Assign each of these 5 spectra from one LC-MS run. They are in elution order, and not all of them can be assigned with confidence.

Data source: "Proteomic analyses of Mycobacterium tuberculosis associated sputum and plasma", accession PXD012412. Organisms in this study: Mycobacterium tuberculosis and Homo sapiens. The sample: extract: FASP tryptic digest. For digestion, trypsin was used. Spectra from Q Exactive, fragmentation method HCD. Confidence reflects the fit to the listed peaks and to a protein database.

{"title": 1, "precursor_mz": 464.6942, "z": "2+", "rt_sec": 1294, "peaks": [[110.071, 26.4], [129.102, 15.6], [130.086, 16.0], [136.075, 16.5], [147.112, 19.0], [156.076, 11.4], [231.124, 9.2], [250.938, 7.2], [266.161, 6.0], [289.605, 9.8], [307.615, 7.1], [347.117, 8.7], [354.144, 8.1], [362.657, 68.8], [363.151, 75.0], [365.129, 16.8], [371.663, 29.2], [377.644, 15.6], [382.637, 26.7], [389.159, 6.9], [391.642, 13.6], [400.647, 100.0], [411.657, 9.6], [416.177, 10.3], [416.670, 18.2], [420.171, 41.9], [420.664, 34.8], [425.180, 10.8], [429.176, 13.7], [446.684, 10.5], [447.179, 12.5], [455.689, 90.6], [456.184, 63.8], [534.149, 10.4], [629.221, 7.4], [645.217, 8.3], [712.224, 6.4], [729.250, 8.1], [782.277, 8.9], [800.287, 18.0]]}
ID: ADYEKHK and a calcium ion in place of two protons (+37.947 Da), position not fixed by the fragments (probable)
Fragment ions:
147.112	y1
371.663	y5++
429.176	y6++
645.217	b5
782.277	b6
391.642	b6++
129.102	y1-H2O
130.086	y1-NH3
266.161	y2-H2O
362.657	y5-H2O++
363.151	y5-NH3++
420.171	y6-H2O++
420.664	y6-NH3++
382.637	b6-H2O++
455.689	precursor-H2O++
456.184	precursor-NH3++
110.071	imm H
136.075	imm Y

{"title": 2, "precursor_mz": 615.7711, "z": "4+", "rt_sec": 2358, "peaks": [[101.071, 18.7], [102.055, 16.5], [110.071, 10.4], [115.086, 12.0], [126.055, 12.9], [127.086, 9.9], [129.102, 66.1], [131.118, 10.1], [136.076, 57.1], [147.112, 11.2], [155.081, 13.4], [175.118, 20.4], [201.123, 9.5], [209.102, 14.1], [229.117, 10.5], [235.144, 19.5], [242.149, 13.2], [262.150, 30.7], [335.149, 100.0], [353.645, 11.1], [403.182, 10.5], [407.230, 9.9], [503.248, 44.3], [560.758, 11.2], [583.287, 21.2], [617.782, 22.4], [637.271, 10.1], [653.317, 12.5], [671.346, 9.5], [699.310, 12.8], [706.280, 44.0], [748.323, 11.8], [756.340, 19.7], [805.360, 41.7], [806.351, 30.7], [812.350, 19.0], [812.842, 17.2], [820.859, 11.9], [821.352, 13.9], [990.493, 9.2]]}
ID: C(cam)KTGSGDIENYNDATQVRDC(cam)R at M+1 (probable)
Monoisotopic mass: 2458.0601 Da
Bonds covered: 9 of 20
Fragment ions:
175.118	y1
335.149	y2
503.248	y8++
560.758	y9++
617.782	y10++
699.310	y11++
756.340	y12++
820.859	y13++
706.280	b7
353.645	b7++
812.350	y13-NH3++
201.123	int(DI-CO)
229.117	int(DI)
101.071	imm Q
102.055	imm E
136.076	imm Y

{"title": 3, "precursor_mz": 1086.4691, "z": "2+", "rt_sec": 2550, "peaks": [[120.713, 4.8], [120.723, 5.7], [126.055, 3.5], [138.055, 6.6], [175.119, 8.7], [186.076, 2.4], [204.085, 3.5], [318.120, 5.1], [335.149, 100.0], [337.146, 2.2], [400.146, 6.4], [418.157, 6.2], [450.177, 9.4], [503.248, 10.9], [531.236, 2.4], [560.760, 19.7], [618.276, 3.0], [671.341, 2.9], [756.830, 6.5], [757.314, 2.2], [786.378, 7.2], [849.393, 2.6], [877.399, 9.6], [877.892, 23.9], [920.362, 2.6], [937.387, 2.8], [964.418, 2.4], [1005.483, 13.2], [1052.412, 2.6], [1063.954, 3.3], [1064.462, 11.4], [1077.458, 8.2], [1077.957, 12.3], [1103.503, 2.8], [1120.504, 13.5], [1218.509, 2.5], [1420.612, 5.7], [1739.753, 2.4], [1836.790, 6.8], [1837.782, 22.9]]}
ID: TGSGDIENYN(deam)DATQVRDC(cam)R (confident)
Monoisotopic mass: 2170.9185 Da
Bonds covered: 9 of 18
Fragment ions:
175.119	y1
335.149	y2
450.177	y3
1005.483	y8
1120.504	y9
560.760	y9++
618.276	y10++
756.830	y12++
877.892	y14++
418.157	b5
531.236	b6
937.387	b9
1052.412	b10
1837.782	b17
318.120	y2-NH3
1103.503	y9-NH3
1218.509	y10-NH3
400.146	b5-H2O
920.362	b9-NH3
503.248	a6
1077.458	precursor-H2O++
1077.957	precursor-NH3++

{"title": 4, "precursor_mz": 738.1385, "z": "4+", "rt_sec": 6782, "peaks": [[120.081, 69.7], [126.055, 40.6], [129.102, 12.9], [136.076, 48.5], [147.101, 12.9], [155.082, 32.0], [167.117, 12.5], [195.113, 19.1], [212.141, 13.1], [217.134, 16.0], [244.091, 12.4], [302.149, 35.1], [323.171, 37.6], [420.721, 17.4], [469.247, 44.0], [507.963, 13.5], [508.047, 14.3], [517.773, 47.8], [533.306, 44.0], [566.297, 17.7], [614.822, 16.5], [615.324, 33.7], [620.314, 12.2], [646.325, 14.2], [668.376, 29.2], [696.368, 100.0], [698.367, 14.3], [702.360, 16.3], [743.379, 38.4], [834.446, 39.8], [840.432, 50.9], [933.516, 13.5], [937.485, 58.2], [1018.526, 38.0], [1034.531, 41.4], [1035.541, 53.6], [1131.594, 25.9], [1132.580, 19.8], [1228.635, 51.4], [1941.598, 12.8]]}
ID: unassigned

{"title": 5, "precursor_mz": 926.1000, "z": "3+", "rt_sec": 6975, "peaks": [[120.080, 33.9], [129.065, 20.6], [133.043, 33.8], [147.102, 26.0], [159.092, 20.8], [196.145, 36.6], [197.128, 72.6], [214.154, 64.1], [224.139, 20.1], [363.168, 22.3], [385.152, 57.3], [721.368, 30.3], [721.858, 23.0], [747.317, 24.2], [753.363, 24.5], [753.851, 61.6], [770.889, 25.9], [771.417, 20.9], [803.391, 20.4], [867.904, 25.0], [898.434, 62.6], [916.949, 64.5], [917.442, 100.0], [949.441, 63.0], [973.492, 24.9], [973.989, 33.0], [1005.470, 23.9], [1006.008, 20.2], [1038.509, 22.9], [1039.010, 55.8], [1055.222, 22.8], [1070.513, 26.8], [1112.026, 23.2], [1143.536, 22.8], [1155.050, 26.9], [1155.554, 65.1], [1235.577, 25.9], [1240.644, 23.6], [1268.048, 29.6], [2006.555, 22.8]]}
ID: QLC(cam)SFEIYEVPWEDRM(ox)SLVN(deam)SR at M+1 (possible)
Fragment ions:
753.851	y12++
803.391	y13++
867.904	y14++
949.441	y15++
1070.513	y17++
721.858	y12-CH4SO++
917.442	y15-CH4SO++
1038.509	y17-CH4SO++
224.139	b2-H2O
385.152	b3-NH3
747.317	b6-H2O
214.154	a2
120.080	imm F
133.043	imm C(cam)
159.092	imm W
1039.010	y17-CH4SO++ iso1